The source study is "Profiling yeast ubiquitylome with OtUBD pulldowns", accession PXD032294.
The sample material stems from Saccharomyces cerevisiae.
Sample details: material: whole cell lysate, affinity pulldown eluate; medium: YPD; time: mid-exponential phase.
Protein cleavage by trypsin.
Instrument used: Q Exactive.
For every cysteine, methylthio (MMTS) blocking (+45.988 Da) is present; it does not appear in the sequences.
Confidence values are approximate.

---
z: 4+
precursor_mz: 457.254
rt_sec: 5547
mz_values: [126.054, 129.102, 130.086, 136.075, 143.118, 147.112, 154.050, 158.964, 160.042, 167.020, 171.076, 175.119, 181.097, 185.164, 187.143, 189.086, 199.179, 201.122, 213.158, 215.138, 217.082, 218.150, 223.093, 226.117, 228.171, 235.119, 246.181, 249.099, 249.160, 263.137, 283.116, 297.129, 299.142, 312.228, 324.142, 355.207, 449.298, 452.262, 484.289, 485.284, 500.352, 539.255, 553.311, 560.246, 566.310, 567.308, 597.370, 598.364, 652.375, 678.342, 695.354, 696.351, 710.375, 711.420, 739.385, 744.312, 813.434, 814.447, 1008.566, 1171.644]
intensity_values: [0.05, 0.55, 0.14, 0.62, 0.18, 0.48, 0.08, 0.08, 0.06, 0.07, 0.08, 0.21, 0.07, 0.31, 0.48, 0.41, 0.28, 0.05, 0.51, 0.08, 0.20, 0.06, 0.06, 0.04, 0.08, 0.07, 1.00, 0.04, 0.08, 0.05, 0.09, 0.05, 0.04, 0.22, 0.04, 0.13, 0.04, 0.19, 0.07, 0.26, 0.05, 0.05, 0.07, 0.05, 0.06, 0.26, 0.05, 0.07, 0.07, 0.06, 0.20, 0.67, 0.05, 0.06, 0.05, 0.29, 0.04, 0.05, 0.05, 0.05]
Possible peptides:
1. LLYQHYLDKVTPHAK: 99%
Modified residues: none; Chemical formula: C86H132N22O22; Calculated mass: 1824.9887 Da; Matched intensity: 28%; Bonds covered: 7 of 14; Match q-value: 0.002; Protein's organism: Saccharomyces cerevisiae; Observed mass: 1824.987 Da
Ions assigned:
y1-H2O 129.10
y1-NH3 130.09
immonium Y 136.08
y1 147.11
a2 199.18
y2-NH3 201.12
y2 218.15
y3 355.21
y4 452.26
y5 553.31
y6 652.38
y12-NH3(2+) 710.38
y10 1171.64